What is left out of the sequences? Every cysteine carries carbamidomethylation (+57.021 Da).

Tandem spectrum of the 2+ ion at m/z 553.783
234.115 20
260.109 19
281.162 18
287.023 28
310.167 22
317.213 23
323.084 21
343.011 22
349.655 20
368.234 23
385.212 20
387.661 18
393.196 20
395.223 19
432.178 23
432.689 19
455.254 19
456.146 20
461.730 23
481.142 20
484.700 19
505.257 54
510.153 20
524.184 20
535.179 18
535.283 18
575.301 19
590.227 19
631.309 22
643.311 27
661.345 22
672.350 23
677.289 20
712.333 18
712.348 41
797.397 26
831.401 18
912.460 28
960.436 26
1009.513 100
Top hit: PPSIAHGHYK 0.70
Observed mass: 1105.551 Da
Explained peaks:
- 395.223: b4
- 505.257: y9²⁺
- 712.348: y6
- 797.397: b8
- 912.460: y8
- 1009.513: y9

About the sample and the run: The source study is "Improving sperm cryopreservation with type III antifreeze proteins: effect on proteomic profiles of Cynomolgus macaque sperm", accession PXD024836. Recorded for this sample: organism: Macaca fascicularis; material: sperm. The sample was digested using trypsin. Spectrometer: timsTOF Pro.